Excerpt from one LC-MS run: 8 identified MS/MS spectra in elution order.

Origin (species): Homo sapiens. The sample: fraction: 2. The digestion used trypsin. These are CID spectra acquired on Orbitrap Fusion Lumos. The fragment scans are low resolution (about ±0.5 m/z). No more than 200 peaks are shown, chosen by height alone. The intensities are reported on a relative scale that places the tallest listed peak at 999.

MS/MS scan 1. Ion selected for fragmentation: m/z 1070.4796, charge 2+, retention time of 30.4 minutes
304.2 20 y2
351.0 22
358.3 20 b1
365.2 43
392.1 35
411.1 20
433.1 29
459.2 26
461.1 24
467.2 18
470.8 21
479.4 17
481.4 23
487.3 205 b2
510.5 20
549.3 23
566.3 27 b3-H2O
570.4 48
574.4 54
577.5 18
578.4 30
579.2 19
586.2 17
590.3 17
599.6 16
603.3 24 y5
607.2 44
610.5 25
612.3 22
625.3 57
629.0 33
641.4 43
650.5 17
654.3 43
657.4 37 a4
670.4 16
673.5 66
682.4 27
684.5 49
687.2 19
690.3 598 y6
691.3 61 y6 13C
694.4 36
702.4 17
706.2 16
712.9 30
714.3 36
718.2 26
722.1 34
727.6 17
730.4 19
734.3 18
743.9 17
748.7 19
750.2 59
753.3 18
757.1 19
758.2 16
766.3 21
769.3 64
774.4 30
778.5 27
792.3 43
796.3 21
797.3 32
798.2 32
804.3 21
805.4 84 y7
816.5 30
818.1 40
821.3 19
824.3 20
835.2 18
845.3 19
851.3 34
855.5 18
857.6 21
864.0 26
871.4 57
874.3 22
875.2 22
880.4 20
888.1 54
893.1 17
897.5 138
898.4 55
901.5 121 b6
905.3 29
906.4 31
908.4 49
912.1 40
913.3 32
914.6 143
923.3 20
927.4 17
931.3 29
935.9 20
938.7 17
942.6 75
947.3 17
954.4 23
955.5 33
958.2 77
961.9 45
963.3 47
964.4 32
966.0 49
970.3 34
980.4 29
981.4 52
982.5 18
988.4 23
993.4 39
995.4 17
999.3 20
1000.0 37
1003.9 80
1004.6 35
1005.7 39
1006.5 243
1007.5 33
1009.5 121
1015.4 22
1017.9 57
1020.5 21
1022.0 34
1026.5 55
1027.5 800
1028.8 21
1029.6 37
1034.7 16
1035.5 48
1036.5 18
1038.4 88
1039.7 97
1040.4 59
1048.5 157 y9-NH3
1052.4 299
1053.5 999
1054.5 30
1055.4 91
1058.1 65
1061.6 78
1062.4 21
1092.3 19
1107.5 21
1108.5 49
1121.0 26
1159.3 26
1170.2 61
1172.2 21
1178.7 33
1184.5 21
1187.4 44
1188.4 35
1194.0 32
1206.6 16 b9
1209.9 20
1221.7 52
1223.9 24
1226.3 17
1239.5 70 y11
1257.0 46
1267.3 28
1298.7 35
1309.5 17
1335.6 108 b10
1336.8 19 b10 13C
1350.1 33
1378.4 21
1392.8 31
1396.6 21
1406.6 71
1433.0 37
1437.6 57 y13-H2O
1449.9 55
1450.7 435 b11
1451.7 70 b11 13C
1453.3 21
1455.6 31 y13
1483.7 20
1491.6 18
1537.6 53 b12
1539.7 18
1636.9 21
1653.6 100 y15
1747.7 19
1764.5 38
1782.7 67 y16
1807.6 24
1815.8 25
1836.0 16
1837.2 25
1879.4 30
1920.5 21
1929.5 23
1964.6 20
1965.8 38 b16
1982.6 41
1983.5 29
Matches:
1. [+229.1629]-QEPTSESSMEDSPTTER - 99%
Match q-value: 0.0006 | Protein match: TATA-binding protein-associated factor 172 (BTAF1, O14981) | Species: Homo sapiens | Stretches of unproven order: P3-T4, S5-E6, S7-M9, P13-T15

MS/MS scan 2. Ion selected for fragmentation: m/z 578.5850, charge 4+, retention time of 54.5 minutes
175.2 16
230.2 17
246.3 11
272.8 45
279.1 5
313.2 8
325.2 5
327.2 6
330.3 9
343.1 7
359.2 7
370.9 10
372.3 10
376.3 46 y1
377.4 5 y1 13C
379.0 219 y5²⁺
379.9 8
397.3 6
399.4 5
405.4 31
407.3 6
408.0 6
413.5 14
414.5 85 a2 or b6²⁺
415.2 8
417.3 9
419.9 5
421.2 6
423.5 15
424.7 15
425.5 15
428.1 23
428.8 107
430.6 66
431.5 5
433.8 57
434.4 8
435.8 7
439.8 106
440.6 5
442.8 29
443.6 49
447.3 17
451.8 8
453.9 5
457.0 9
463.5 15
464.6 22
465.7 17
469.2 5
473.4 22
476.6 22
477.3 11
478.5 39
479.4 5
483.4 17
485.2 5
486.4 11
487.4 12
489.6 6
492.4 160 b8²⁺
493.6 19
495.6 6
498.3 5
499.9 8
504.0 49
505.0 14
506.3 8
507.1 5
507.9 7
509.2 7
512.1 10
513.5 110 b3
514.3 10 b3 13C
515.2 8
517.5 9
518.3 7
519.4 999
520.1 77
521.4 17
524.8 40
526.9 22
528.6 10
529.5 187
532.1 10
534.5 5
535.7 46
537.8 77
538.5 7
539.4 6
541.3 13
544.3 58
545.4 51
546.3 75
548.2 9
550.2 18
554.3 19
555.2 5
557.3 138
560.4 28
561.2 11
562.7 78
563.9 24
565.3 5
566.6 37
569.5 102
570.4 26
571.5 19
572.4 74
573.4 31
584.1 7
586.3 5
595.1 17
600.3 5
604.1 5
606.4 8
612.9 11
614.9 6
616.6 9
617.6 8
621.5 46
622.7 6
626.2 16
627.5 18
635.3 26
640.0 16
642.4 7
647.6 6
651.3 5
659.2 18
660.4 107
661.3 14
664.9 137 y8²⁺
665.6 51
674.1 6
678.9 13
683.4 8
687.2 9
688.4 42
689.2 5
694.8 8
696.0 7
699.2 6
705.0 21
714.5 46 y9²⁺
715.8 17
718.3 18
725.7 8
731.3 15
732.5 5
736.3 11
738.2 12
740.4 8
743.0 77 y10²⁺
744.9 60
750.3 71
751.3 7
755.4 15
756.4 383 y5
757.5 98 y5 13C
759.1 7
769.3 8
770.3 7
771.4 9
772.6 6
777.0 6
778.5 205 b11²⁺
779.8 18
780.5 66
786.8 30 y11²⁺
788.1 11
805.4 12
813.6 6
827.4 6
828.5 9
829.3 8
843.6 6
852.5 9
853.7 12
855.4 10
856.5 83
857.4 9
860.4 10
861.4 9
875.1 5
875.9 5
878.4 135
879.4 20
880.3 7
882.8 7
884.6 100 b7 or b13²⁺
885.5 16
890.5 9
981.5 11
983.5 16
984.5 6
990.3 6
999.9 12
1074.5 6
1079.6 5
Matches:
1. [+229.1629]-DPALNSGVSQK[+229.1629]PDPAK[+229.1629] - 99%
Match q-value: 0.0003 | Protein match: DNA topoisomerase 2-alpha (TOP2A, P11388) | Species: Homo sapiens | Stretches of unproven order: D1-A3, L4-N5, S9-K11, P12-A15

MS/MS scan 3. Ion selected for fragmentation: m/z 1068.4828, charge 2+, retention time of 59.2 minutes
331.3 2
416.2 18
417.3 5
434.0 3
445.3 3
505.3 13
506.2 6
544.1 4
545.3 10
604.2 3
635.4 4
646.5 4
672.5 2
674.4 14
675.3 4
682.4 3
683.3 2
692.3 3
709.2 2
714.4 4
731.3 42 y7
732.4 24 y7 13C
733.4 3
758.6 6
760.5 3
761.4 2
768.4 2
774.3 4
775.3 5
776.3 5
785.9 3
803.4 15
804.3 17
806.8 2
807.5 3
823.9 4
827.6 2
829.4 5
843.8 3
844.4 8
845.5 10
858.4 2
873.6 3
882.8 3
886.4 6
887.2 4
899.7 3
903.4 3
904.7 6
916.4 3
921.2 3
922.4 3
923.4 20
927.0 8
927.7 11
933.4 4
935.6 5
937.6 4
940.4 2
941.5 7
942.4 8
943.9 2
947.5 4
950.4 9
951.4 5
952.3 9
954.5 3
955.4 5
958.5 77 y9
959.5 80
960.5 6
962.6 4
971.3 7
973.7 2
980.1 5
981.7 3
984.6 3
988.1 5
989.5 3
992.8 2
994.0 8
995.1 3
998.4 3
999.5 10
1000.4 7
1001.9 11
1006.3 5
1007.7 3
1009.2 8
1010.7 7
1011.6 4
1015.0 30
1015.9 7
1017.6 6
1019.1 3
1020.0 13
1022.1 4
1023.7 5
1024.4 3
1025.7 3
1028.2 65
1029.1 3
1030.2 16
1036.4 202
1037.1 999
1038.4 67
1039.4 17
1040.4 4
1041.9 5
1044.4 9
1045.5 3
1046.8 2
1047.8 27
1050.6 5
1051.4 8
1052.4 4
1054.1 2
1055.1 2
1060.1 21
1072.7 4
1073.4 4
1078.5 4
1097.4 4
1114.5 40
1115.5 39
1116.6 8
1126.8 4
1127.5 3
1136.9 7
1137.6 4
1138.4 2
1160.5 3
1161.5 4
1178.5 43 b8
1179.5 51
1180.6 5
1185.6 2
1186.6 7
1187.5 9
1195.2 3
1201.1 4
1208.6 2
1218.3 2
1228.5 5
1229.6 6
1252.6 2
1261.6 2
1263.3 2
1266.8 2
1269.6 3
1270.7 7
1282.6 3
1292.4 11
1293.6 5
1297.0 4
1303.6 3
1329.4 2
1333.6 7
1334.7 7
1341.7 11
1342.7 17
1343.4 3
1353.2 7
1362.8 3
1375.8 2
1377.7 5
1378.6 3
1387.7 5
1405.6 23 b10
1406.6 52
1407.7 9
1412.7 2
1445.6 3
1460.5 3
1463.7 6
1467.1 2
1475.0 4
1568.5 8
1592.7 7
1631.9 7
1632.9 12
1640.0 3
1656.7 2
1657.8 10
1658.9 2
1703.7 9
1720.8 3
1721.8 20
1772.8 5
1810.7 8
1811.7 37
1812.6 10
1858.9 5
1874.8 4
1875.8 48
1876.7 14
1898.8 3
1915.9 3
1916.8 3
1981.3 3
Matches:
1. [+229.1629]-ADEEEM[+15.9949]LDNLPEAGDSR - 90%
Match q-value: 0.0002 | Protein match: Ubiquitin-conjugating enzyme E2 T (UBE2T, Q9NPD8) | Species: Homo sapiens | Stretches of unproven order: A1-D8, N9-L10, P11-R17

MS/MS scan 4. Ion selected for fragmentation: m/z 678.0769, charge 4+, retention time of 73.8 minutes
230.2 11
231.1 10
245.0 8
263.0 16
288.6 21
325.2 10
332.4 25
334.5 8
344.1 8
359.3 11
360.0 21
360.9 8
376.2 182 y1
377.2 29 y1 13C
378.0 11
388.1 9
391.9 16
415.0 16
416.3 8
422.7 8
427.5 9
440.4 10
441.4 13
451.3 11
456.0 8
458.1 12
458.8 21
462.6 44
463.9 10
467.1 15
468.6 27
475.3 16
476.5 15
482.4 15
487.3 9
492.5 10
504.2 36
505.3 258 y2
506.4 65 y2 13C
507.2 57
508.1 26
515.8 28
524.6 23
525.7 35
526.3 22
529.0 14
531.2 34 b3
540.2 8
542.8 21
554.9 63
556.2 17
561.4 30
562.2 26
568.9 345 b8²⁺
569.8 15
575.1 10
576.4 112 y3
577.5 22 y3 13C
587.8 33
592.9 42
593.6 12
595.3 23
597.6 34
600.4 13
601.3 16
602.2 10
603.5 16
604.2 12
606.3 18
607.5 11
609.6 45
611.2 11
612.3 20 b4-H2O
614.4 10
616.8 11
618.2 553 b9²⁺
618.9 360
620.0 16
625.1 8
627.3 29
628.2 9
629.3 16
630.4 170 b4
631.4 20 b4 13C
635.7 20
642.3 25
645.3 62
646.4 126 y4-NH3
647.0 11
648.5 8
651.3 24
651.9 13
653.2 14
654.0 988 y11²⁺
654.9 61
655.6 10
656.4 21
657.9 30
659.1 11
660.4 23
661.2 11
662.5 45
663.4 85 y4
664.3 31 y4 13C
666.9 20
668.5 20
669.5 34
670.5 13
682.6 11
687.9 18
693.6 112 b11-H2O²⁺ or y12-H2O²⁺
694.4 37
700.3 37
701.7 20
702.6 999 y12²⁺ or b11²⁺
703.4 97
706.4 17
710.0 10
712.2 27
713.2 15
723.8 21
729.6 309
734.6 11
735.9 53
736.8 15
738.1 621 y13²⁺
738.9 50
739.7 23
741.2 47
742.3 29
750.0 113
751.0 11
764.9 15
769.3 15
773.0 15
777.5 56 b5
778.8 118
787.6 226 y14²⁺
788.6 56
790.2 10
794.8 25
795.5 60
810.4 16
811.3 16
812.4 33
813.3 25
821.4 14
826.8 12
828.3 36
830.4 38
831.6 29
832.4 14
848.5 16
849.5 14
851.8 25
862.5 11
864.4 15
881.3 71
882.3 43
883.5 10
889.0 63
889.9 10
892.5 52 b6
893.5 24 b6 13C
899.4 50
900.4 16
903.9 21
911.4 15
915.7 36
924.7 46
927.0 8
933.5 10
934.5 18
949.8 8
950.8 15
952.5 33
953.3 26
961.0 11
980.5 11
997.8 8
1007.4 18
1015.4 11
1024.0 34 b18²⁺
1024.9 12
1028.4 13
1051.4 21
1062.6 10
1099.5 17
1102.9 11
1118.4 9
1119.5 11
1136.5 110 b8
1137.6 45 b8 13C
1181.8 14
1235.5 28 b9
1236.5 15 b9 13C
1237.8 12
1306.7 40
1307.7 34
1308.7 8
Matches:
1. [+229.1629]-DDAVFDDEVAPNAASDNASAEK[+229.1629] - 99%
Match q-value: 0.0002 | Protein match: Beta/gamma crystallin domain-containing protein 1 (CRYBG1, Q9Y4K1) | Species: Homo sapiens | Stretches of unproven order: D1-A3, D7-E8, A10-P11, N12-A18

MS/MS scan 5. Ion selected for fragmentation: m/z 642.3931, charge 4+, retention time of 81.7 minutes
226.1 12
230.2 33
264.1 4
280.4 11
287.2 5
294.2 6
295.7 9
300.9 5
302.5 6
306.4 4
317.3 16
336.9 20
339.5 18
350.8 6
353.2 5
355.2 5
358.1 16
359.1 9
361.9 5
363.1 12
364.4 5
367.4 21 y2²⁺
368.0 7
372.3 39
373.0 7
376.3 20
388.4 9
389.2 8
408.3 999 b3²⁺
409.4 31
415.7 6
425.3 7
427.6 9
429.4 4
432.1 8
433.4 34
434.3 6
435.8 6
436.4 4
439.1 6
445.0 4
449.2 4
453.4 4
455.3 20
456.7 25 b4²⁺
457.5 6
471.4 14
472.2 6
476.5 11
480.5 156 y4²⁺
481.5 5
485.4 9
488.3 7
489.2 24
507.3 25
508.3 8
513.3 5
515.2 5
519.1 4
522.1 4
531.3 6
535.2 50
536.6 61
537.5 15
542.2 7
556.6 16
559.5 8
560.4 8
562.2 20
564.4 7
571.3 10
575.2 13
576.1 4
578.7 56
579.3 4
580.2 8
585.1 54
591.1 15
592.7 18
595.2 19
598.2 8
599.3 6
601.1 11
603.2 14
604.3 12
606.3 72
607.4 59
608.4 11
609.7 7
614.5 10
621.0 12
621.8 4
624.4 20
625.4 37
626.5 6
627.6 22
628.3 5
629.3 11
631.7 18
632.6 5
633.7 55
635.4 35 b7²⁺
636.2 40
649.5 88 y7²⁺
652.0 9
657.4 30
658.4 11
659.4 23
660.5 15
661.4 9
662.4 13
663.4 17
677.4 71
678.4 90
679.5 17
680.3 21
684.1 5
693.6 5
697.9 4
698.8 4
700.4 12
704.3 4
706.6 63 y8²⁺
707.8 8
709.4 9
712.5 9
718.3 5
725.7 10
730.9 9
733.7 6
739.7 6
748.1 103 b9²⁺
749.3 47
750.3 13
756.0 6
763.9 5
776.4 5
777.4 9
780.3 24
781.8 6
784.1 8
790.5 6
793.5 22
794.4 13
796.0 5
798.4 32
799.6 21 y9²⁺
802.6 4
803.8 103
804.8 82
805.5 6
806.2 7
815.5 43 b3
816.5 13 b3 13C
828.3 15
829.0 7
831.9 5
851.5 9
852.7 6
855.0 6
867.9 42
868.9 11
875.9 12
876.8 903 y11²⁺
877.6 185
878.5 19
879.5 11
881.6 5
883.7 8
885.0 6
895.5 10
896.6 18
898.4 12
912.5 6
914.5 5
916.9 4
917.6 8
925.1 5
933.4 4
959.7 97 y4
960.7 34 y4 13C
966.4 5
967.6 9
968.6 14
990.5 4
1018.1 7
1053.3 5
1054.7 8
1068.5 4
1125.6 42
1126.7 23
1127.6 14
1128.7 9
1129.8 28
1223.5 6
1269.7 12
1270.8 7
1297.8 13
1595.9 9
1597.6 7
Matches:
1. [+229.1629]-K[+229.1629]LDPGWNPQIPEK[+229.1629]K[+229.1629] - 99%
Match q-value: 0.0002 | Protein match: Acyl-CoA-binding domain-containing protein 6 (ACBD6, Q9BR61) | Species: Homo sapiens | Stretches of unproven order: K1-D3, P8-Q9, P11-E12

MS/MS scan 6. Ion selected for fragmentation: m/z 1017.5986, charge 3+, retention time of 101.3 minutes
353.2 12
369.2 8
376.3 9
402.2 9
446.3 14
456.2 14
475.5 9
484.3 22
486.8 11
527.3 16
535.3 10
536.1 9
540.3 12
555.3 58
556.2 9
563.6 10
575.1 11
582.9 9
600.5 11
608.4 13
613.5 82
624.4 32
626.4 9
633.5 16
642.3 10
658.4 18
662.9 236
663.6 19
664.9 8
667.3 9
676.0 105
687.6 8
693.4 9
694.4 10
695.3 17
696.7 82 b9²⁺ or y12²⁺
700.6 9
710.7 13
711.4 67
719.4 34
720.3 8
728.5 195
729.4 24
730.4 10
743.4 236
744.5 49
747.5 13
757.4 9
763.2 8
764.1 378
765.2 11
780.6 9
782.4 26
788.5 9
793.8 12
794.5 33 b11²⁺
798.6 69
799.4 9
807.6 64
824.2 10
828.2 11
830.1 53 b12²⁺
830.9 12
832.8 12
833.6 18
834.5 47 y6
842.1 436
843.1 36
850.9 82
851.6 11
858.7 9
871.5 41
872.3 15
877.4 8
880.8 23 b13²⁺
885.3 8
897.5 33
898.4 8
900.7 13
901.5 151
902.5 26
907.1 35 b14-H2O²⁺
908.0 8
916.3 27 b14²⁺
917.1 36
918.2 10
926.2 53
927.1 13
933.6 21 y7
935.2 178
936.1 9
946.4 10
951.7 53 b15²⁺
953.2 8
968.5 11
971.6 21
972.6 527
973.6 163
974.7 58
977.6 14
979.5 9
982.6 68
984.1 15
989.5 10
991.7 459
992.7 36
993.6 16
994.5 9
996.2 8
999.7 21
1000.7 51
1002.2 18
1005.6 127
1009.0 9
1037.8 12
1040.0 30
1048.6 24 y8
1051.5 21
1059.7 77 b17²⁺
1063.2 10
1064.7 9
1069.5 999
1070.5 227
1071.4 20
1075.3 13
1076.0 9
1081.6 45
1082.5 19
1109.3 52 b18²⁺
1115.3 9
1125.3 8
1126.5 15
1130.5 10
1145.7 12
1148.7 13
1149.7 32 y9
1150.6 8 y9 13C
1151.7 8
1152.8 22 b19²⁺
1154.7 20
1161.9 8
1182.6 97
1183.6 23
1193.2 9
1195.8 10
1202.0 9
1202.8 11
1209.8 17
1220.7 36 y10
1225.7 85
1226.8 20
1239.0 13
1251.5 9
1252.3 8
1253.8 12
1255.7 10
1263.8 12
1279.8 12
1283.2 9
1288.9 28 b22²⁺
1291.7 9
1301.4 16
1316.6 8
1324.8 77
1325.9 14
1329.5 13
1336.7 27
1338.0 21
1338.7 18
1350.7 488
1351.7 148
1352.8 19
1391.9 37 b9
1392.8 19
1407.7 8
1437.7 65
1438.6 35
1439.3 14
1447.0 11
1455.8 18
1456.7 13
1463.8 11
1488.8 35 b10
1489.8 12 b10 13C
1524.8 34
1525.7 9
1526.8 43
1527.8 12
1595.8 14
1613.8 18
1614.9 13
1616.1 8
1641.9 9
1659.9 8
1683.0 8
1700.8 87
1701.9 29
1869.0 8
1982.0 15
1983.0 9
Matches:
1. [+229.1629]-LK[+229.1629]PPANIAQPVATAATDVSNGTVK[+229.1629] - 90%
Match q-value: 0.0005 | Protein match: Protein strawberry notch homolog 1 (SBNO1, A3KN83) | Species: Homo sapiens | Stretches of unproven order: L1-Q9, N20-T22, V23-K24

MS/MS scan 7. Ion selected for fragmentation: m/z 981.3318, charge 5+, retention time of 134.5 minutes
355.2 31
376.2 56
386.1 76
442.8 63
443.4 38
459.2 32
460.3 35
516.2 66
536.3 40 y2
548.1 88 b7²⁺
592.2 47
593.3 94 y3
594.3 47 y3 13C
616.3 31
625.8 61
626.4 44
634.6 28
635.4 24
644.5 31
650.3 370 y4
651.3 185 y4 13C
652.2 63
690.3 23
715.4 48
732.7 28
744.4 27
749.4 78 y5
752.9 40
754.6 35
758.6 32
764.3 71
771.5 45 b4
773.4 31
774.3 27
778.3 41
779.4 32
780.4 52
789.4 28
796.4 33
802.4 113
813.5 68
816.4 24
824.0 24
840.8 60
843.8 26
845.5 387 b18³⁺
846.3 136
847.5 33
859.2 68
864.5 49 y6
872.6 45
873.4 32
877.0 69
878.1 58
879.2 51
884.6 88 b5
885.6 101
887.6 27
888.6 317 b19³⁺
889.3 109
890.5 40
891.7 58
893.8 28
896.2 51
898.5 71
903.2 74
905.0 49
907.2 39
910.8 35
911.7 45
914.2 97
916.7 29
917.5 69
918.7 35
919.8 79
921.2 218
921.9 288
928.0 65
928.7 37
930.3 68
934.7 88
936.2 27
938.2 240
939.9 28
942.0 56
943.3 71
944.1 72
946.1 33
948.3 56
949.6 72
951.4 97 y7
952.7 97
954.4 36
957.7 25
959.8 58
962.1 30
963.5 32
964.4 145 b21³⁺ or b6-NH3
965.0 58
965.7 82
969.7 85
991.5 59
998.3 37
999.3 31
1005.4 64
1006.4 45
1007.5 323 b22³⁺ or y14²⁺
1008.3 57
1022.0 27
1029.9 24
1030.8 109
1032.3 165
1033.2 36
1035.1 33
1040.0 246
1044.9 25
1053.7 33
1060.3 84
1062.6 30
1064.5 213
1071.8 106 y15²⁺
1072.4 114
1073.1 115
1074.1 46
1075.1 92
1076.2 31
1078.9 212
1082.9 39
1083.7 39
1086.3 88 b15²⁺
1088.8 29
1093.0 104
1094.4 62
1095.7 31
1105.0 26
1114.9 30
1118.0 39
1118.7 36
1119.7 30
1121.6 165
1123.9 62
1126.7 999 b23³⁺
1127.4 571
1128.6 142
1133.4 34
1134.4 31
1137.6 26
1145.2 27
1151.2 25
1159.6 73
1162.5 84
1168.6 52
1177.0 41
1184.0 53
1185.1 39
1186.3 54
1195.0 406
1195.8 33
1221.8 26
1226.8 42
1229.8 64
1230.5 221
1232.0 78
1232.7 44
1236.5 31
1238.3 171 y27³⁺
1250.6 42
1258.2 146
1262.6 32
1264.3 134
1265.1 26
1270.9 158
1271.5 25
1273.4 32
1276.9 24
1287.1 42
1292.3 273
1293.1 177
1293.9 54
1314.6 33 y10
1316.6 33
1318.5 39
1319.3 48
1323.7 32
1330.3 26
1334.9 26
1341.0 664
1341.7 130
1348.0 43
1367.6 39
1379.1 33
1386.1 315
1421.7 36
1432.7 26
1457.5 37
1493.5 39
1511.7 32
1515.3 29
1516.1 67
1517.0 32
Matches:
1. [+229.1629]-YQIHIPLPPK[+229.1629]IDPTVTMMQVEEK[+229.1629]PDVTYSDVGGC[+57.0215]K[+229.1629] - 99%
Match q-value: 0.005 | Protein match: 26S proteasome regulatory subunit 7 (PSMC2, P35998) | Species: Homo sapiens | Stretches of unproven order: Y1-H4, P6-L7, P9-V15, T16-M18, E21-K23, P24-D25, V26-Y28, C34-K35

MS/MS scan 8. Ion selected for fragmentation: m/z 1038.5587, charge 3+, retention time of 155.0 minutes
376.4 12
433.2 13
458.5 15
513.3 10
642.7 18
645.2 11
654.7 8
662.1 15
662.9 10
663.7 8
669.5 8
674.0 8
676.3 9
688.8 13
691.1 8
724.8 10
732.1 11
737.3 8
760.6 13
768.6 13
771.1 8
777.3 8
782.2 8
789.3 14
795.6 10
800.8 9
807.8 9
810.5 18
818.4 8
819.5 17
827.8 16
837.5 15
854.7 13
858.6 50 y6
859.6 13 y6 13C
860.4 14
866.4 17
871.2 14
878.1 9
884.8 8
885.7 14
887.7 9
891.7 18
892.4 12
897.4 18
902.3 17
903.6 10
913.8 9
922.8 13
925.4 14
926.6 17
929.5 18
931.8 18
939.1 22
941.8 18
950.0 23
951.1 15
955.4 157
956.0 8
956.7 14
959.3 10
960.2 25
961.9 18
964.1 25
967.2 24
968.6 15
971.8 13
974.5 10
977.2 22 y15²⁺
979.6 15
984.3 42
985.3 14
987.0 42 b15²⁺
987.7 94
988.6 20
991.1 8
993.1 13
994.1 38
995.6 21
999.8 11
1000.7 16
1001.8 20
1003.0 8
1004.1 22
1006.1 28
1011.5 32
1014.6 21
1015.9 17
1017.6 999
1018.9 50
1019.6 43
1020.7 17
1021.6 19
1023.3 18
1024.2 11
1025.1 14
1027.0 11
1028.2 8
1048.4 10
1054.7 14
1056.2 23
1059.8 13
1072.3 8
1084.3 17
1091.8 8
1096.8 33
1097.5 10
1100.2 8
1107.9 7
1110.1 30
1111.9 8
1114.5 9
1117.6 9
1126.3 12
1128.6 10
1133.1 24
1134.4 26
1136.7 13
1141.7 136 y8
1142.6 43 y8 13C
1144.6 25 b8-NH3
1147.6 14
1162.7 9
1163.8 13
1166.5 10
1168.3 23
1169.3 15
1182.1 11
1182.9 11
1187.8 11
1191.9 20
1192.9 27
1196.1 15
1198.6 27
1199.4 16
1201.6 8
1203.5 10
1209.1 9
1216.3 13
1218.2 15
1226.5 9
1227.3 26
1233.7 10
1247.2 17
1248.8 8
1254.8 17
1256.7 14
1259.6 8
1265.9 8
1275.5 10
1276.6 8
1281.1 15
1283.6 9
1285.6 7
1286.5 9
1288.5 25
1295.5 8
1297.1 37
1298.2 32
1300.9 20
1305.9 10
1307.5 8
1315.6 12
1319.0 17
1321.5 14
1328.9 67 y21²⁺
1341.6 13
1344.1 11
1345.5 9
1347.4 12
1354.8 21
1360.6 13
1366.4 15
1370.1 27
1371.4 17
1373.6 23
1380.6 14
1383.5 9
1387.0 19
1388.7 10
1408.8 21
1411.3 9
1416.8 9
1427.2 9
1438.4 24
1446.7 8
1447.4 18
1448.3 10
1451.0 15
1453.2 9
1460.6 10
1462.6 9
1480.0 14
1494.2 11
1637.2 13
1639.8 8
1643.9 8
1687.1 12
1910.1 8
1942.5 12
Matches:
1. [+229.1629]-IDM[+15.9949]NLTDLLGELQRDPWPVTQGK[+229.1629] - 90%
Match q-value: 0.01 | Protein match: Protein transport protein Sec23B (SEC23B, Q15437) | Species: Homo sapiens | Stretches of unproven order: I1-D2, M3-L8, L9-D15, P16-W17, P18-K23